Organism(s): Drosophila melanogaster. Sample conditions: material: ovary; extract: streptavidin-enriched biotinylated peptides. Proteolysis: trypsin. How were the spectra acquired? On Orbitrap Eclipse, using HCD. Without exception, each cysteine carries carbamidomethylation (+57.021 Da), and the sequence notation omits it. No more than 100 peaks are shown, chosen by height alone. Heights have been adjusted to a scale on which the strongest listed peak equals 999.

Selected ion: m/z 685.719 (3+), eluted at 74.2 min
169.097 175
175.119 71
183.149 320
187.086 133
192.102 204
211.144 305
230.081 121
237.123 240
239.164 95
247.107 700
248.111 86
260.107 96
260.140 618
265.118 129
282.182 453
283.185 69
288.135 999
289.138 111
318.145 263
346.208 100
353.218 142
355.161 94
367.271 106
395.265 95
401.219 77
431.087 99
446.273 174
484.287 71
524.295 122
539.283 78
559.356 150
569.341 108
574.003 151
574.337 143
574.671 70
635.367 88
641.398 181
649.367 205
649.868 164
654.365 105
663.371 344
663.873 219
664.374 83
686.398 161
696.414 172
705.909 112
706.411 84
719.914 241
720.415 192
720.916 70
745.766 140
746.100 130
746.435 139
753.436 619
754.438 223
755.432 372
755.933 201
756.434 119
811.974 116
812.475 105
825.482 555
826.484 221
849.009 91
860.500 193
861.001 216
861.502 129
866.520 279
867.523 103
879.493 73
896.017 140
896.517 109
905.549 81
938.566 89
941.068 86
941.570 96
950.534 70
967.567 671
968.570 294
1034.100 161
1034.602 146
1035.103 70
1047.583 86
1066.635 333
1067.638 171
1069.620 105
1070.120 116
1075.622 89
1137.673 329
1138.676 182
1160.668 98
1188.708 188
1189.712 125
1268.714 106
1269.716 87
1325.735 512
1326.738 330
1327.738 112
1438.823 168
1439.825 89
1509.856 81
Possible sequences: {"YTAPLAIGMAVTLGHLGTIR": 0.99}
PTMs: none
Molecular formula: C93H155N25O25S
Calculated monoisotopic mass: 2054.1347 Da
Matched intensity: 64%
Measured neutral mass: 2054.135 Da
Residues the ladder does not order: Y1-T2, G17-I19
Peak annotations:
- 175.119: y1 +R
- 446.273: y4 +GTI
- 559.356: y5 +L
- 696.414: y6 +H
- 753.436: y7 +G
- 866.520: y8 +L
- 967.567: y9 +T
- 484.287: y9^2+
- 1066.635: y10 +V
- 1137.673: y11 +A
- 569.341: y11^2+
- 1268.714: y12 +M
- 1325.735: y13 +G
- 663.371: y13^2+
- 1438.823: y14 +I
- 719.914: y14^2+
- 1509.856: y15 +A
- 755.432: y15^2+
- 811.974: y16^2+ +L
- 860.500: y17^2+ +P
- 574.003: y17^3+
- 896.017: y18^2+ +A
- 265.118: b2 +YT
- 950.534: y9-NH3
- 654.365: y13-H2O^2+
- 247.107: b2-H2O
- 318.145: b3-H2O
- 237.123: a2
- 169.097: int(AP)
- 183.149: int(PL-CO)
- 211.144: int(PL)
- 260.107: int(GMA)
- 282.182: int(APL)
- 353.218: int(APLA)
- 395.265: int(PLAI)
- 248.111: b2-H2O iso1
- 283.185: int(APL) iso1
- 574.337: y17^3+ iso1
- 574.671: y17^3+ iso2
- 663.873: y13^2+ iso1
- 664.374: y13^2+ iso2
- 720.415: y14^2+ iso1
- 720.916: y14^2+ iso2
- 754.438: y7 iso1
- 755.933: y15^2+ iso1
- 756.434: y15^2+ iso2
- 812.475: y16^2+ iso1
- 861.001: y17^2+ iso1
- 861.502: y17^2+ iso2
- 867.523: y8 iso1
- 896.517: y18^2+ iso1
- 968.570: y9 iso1
- 1067.638: y10 iso1
- 1138.676: y11 iso1
- 1269.716: y12 iso1
- 1326.738: y13 iso1
- 1327.738: y13 iso2
- 1439.825: y14 iso1